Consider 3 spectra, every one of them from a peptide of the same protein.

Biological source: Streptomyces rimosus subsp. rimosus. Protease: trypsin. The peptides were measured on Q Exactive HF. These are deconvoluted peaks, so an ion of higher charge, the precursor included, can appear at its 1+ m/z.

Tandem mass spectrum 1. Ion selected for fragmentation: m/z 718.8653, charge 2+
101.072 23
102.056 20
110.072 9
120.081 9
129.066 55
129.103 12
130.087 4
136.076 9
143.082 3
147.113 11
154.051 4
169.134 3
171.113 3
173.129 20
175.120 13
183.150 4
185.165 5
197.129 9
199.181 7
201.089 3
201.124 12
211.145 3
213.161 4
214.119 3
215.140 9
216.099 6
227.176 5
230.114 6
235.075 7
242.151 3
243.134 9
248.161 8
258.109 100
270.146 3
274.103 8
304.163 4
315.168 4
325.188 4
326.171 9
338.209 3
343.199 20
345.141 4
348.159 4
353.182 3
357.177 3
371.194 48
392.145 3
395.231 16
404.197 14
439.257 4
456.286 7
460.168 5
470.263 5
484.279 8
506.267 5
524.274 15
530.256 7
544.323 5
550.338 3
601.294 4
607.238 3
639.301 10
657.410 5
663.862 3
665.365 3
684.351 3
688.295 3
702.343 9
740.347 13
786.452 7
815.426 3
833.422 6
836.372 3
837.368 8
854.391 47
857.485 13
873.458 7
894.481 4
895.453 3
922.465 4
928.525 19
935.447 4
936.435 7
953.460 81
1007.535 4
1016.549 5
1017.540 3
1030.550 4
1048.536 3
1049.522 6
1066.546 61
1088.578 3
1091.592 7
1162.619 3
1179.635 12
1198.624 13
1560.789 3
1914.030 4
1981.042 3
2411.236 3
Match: GAEIIVNTDEFTK
Probability: 99%
Peak annotations: b3 258.109, y8 953.460, y9 1066.546, b2 129.066, b4 371.194, y7 854.391, a2 101.072, a4 343.199, Imm-E 102.056, y3 395.231, y4 524.274, y6 740.347, y10 1179.635, y1-H2O 129.103, y1 147.113, y5 639.301, EI-CO internal 215.140, EI internal 243.134, Imm-F 120.081, b5 484.279, y2 248.161, y7-NH3 837.368, II-CO internal 199.181, y8-NH3 936.435, a5 456.286, a3 230.114, NT internal 216.099, y9-NH3 1049.522, NTDE internal 460.168, IV-CO internal 185.165, II internal 227.176, y4-H2O 506.267, y1-NH3 130.087, y8-H2O 935.447, VNT internal 315.168, IV internal 213.161, DEF internal 392.145, b9-H2O 895.453, VN internal 214.119, b4-H2O 353.182, AE internal 201.089, y9-H2O 1048.536

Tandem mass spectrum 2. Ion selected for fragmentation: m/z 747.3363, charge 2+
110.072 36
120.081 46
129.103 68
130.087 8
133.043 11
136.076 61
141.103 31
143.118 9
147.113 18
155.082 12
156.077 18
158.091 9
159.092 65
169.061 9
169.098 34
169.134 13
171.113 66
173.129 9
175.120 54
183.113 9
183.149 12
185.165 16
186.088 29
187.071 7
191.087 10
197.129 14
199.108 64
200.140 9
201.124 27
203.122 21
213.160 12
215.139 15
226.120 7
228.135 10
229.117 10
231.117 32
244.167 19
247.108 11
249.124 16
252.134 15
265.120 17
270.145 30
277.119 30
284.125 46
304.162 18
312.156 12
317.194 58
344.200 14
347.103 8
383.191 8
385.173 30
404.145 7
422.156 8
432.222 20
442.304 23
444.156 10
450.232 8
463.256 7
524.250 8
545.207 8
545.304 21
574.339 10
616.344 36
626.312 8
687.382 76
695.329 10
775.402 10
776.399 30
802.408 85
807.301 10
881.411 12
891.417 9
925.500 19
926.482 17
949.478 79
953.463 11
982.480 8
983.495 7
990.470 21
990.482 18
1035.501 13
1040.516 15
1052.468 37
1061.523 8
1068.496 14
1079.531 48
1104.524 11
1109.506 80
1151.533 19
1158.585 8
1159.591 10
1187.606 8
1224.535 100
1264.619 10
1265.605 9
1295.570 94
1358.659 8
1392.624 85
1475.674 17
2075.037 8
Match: TPADC[+57.0215]FDAALDAAR
Probability: 99%
Peak annotations: y11 1224.535, y12 1295.570, y13 1392.624, y8 802.408, y10 1109.506, y9 949.478, y7 687.382, a2 171.113, b2 199.108, y3 317.194, y1 175.120, Imm-F 120.081, PAD internal 284.125, y6 616.344, PA internal 169.098, PA-CO internal 141.103, b3 270.145, b4 385.173, y5 545.304, y4 432.222, b3-H2O 252.134, Imm-C(cam) 133.043, PADC[+57.0215] internal 444.156, b7 807.301, y1-NH3 158.091, b5 545.207, ADC[+57.0215] internal 347.103, AD internal 187.071

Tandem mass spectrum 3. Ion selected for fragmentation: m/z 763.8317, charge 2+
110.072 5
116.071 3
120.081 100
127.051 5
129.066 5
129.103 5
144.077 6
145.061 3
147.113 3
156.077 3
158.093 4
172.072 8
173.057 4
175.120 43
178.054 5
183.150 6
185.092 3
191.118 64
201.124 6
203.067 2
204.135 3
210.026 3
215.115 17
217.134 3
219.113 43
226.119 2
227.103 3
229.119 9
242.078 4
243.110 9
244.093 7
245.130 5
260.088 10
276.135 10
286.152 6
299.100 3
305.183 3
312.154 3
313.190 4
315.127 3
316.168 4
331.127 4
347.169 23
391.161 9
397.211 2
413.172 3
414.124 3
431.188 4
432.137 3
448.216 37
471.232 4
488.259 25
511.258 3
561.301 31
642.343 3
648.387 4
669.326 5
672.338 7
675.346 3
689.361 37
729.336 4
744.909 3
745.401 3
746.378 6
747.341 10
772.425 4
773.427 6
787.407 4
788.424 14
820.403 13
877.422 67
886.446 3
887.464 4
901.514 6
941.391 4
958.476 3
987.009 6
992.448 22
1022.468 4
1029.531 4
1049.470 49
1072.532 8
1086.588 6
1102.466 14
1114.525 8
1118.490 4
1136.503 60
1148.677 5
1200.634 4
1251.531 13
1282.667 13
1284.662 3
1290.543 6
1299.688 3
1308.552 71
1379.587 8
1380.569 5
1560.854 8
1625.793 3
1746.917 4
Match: FAGDSGDGMQLTGDR
Probability: 99%
Peak annotations: Imm-F 120.081, y13 1308.552, y8 877.422, a2 191.118, y11 1136.503, y10 1049.470, y1 175.120, b2 219.113, y4 448.216, y6 689.361, y5 561.301, y3 347.169, y9 992.448, y7 820.403, y12 1251.531, b3 276.135, GDS internal 260.088, b4 391.161, y14 1379.587, y6-NH3 672.338, AGD internal 244.093, y13-H2O 1290.543, AG internal 129.066, SG-H2O internal 127.051, y11-H2O 1118.490, AGDS internal 331.127, GDS-H2O internal 242.078, GD internal 173.057, y4-NH3 431.188, y1-NH3 158.093, SG internal 145.061, DS internal 203.067

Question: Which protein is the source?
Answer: 2-oxoglutarate oxidoreductase subunit KorA (korA2, A0ABY3Z3J2).

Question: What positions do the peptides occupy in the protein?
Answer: FAGDSGDGMQLTGDR (49-63), GAEIIVNTDEFTK (135-147), TPADCFDAALDAAR (412-425).

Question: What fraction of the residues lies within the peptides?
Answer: They account for 42 of the protein's 667 residues (6%).